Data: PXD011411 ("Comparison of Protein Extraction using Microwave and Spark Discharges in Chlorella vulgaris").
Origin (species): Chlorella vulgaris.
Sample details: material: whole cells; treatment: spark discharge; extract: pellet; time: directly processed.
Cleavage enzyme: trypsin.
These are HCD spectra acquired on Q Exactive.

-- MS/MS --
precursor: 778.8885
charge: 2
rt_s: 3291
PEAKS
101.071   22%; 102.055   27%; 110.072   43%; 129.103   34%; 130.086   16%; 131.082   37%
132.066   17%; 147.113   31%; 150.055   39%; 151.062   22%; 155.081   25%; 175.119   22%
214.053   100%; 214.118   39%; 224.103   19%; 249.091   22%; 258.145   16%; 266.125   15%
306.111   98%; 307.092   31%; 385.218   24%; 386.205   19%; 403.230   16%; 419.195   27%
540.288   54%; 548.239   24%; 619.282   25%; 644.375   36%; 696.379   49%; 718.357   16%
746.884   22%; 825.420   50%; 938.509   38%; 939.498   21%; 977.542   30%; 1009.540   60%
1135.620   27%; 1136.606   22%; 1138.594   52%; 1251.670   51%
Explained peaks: 147.113: y(1)+; 403.230: y(3)+; 540.288: y(4)+; 696.379: y(6)+; 825.420: y(7)+; 938.509: y(8)+; 1009.540: y(9)+; 1138.594: y(10)+; 1251.670: y(11)+; 306.111: b(2)+; 419.195: b(3)+; 548.239: b(4)+; 129.103: y(1)-H2O+; 130.086: y(1)-NH3+; 258.145: y(2)-NH3+; 385.218: y(3)-H2O+; 386.205: y(3)-NH3+; 131.082: a(1)+; 266.125: internal HQ; 101.071: imm Q; 102.055: imm E; 110.072: imm H
First choice: (+57.02)-TM(+15.99)LEAIEGVHQQK
Posterior probability: 0.80
Also possible: n/a
Observed mass: 1555.762 Da